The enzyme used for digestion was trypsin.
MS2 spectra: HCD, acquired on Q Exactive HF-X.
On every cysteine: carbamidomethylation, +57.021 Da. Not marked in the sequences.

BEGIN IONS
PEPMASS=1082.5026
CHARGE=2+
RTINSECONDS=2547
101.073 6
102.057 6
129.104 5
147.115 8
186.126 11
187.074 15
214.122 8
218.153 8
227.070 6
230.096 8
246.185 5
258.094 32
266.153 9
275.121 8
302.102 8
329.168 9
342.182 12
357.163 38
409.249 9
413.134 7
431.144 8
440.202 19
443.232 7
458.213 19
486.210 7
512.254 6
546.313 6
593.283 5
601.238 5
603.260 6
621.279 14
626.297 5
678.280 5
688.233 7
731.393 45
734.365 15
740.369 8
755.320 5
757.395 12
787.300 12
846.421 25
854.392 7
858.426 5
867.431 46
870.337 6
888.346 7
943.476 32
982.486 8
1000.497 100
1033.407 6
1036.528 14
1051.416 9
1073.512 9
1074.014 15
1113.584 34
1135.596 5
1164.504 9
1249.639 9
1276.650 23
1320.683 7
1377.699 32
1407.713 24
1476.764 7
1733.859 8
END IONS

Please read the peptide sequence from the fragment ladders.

Neutral mass 2162.991 Da (precursor m/z 1082.5026, 2+).

The y ladder begins at 19.018 (water plus a proton) and is read from the C-terminus:
y1 147.115: +128.097 = K
y2 246.185: +99.070 = V
y3 409.249: +163.064 = Y
y4 546.313: +137.064 = H
y ion 731.393: +185.080 = possibly A + N, or G + Q (order not shown)
y ion 846.421: +115.028 = possibly D
y ion 943.476: +97.055 = P
y ion 1000.497: +57.021 = G
y ion 1113.584: +113.087 = L/I
y ion 1276.650: +163.066 = Y
y ion 1377.699: +101.049 = T
y ion 1476.764: +99.065 = V
y ion 1733.859: +257.095 = possibly C(+57.02) + P, or E + Q (order not shown)
MH+ - last y ion: 430.14 = residues left unassigned

b series from the N-terminal end, starting value H+ (1.007):
b ion 302.102: +301.095 = possibly D + W (order not shown)
b ion 431.144: +129.042 = E
b ion 688.233: +257.089 = possibly C(+57.02) + P, or E + Q (order not shown)
b ion 787.300: +99.067 = V
b ion 888.346: +101.046 = T
b ion 1051.416: +163.070 = Y
b ion 1164.504: +113.088 = L/I

From these steps alone: [gap 301.095]E[gap 257.089]VTYLGP[gap 115.028][gap 185.080]HYVK. Read L as L or I.

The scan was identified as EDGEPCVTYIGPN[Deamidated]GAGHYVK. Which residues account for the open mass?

301.095 Da is EDG, whose residues add up to 301.091.
257.089 Da is PC[Carbamidomethyl], whose residues add up to 257.083.
115.028 Da is N[Deamidated], whose residues add up to 115.027.
185.080 Da is GAG, whose residues add up to 185.080.
Peptide mass: 2162.958 Da (calculated).

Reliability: 99%
Labelled peaks: 102.057 a1; 129.104 y1-18; 147.115 y1; 187.074 internal GE; 227.070 b2-18; 246.185 y2; 258.094 internal PC; 302.102 b3; 357.163 internal PCV; 409.249 y3; 413.134 b4-18; 431.144 b4; 458.213 internal PCVT; 486.210 internal EPCV; 546.313 y4; 621.279 internal PCVTY; 688.233 b6; 731.393 y7; 734.365 internal PCVTYI; 787.300 b7; 846.421 y8; 858.426 y16-18^2; 867.431 y16^2; 870.337 b8-18; 888.346 b8; 943.476 y9; 1000.497 y10; 1033.407 b9-18; 1051.416 b9; 1113.584 y11; 1164.504 b10; 1276.650 y12; 1377.699 y13; 1476.764 y14; 1733.859 y16